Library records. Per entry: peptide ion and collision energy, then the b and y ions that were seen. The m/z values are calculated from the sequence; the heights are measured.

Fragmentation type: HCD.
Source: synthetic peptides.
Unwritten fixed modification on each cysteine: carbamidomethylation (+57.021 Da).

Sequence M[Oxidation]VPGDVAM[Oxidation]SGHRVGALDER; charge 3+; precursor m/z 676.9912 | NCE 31
175.119/8 y1
247.111/13 b2
304.162/23 y2
598.810/5 y11 2+
603.310/2 y5
672.328/5 y12 2+
707.846/5 y13 2+
757.381/13 y14 2+
814.894/5 y15 2+
843.405/13 y16 2+
891.931/100 y17 2+
941.465/3 y18 2+

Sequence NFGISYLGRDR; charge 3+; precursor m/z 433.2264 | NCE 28
175.119/7 y1
262.119/6 b2
308.680/1 y5 2+
319.140/2 b3
390.212/4 y6 2+
433.728/46 y7 2+
490.270/14 y8 2+
518.780/100 y9 2+
592.315/13 y10 2+
616.353/1 y5
866.448/1 y7

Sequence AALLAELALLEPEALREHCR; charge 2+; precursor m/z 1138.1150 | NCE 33
175.119/76 y1
256.166/68 b3
335.150/23 y2
369.250/40 b4
440.287/36 b5
472.209/74 y3
569.329/83 b6
601.251/14 y4
682.413/65 b7
705.351/9 y11 2+
753.451/91 b8
761.893/10 y12 2+
797.412/11 y13 2+
853.954/63 y14 2+
866.535/59 b9
941.473/36 y7
979.619/21 b10
1010.536/26 y17 2+
1167.569/100 y9
1296.611/13 y10

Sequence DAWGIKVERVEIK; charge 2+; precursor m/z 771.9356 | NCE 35
147.113/45 y1
187.071/8 b2
260.197/47 y2
373.151/23 b3
389.239/3 y3
430.172/100 b4
488.308/3 y4
500.811/15 y8 2+
528.285/8 b9 2+
543.256/6 b5
557.353/6 y9 2+
577.819/3 b10 2+
585.864/32 y10 2+
642.341/34 b11 2+
644.409/18 y5
678.904/36 y11 2+
698.883/10 b12 2+
714.422/21 y12 2+
773.452/30 y6
872.520/65 y7
1000.615/81 y8
1055.563/4 b9
1113.699/15 y9
1170.720/53 y10
1283.674/12 b11
1356.800/3 y11

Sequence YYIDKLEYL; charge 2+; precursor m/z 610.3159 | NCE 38
132.102/60 y1
295.165/73 y2
327.134/100 b2
424.208/4 y3
440.218/9 b3
537.292/4 y4
555.245/12 b4
665.387/19 y5
683.340/8 b5
780.414/31 y6
796.424/21 b6
893.498/22 y7
925.467/23 b7
1056.561/4 y8

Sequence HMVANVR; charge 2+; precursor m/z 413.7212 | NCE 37
175.119/75 y1
269.107/46 b2
274.187/8 y2
368.175/4 b3
388.230/5 y3
439.212/2 b4
459.267/34 y4
553.255/5 b5
558.336/95 y5
689.376/100 y6

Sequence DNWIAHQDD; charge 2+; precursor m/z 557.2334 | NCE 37
134.045/34 y1
230.077/96 b2
249.072/12 y2
377.130/42 y3
416.156/24 b3
442.698/2 y7 2+
514.189/100 y4
529.241/2 b4
585.226/88 y5
698.310/44 y6
884.390/12 y7

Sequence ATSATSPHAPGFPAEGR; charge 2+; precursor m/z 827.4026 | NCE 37
173.092/5 b2
175.119/5 y1
232.140/15 y2
260.124/7 b3
331.161/3 b4
361.183/3 y3
415.711/1 y8 2+
432.220/3 y4
451.230/1 y9 2+
461.225/1 b10 2+
519.241/1 b6
519.759/3 y10 2+
529.273/17 y5
568.286/5 y11 2+
616.294/1 b7
676.341/3 y6
733.363/6 y7
741.360/1 y15 2+
753.353/7 b8
791.884/1 y16 2+
824.390/5 b9
830.416/100 y8
901.453/32 y9
978.464/1 b11
1038.512/13 y10
1125.532/2 b12
1135.564/30 y11
1222.585/9 b13
1222.596/9 y12
1323.644/5 y13
1394.681/2 y14
1481.713/1 y15

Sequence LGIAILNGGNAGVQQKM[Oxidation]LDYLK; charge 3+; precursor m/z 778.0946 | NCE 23
147.113/5 y1
171.113/5 b2
260.197/2 y2
284.197/21 b3
355.234/56 b4
423.260/6 y3
468.318/41 b5
581.402/16 b6
591.813/3 y9 2+
669.858/2 y11 2+
695.445/3 b7
790.909/10 y14 2+
819.419/39 y15 2+
876.441/83 y16 2+
932.983/100 y17 2+
989.525/42 y18 2+
1025.043/35 y19 2+
1037.043/2 b20 2+
1110.096/2 y21 2+
1182.619/3 y9

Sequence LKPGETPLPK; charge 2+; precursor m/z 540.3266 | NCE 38
147.113/15 y1
242.186/20 b2
244.166/77 y2
357.250/2 y3
419.737/46 y8 2+
454.302/40 y4
483.785/7 y9 2+
555.350/12 y5
684.393/4 y6
723.404/4 b7
741.414/25 y7
838.467/100 y8